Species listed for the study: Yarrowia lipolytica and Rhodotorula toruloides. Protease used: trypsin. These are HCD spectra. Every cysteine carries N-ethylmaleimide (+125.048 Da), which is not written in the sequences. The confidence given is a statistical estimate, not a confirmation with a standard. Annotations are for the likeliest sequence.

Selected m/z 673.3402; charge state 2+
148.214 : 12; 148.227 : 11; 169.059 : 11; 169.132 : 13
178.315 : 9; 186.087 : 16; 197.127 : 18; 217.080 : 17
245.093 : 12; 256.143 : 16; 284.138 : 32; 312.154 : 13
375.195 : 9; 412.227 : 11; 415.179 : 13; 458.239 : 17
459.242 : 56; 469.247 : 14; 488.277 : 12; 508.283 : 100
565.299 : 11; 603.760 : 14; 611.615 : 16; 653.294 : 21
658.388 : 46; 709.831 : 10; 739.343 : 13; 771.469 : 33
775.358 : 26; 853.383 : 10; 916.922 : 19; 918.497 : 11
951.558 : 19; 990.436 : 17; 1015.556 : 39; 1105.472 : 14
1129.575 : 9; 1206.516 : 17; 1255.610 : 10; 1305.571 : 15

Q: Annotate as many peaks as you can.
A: y3 = 375.195, y4 = 488.277, y6 = 658.388, y7 = 771.469, y8 = 918.497, y9 = 1015.556, y9^2 = 508.283, y10 = 1129.575, y10^2 = 565.299, b2 = 217.080, y9-CH4SO = 951.558

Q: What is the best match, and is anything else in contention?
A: TDNPM[+15.9949]LGILAER
Assignment confidence: 99%

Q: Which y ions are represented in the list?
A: y3, y4, y6, y7, y8, y9 and y10.

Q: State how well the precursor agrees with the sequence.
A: The calculated m/z comes out at 673.3427, for an error of -3.6 ppm.

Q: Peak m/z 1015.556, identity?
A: The peak at m/z 1015.556 belongs to y9, i.e. the last 9 residues (PMLGILAER), charge 1+.